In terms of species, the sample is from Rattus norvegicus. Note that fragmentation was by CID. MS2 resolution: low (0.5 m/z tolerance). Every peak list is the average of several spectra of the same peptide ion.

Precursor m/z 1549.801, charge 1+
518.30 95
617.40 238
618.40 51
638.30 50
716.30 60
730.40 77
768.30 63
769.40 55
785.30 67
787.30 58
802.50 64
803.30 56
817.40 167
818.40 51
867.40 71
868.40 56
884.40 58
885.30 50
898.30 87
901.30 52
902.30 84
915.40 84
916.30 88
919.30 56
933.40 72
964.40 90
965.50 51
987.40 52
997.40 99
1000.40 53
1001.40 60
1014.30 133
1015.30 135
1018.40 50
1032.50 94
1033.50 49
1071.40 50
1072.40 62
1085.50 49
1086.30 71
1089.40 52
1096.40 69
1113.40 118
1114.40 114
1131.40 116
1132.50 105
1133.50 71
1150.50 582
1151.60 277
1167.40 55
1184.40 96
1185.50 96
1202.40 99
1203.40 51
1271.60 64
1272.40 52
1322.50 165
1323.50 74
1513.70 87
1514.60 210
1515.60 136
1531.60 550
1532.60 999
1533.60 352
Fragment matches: y5 = 518.30 | y6 = 617.40 | y8 = 817.40 | y9 = 964.40 | y10 = 1150.50 | y12 = 1322.50 | b9 = 1032.50 | b10 = 1131.40 | b11 = 1202.40 | b8-18 = 915.40 | b9-18 = 1014.30 | b10-18 = 1113.40 | b11-18 = 1184.40 | precursor-18 = 1531.60 | precursor-17 = 1532.60 | y6 13C = 618.40 | y8 13C = 818.40 | y9 13C = 965.50 | b9 13C = 1033.50 | y10 13C = 1151.60 | b11 13C = 1203.40 | y12 13C = 1323.50
Sequences that fit:
1) LNGDWFSIVVASNK - 0.99
Mods: none
Formula: C71H108N18O21
Cleavages seen: 8 of 13
Source protein: Major urinary protein (P02761)
Protein's organism: Rattus norvegicus
Residues whose order the peaks leave open: L1-N2, G3-D4, S7-I8, S12-K14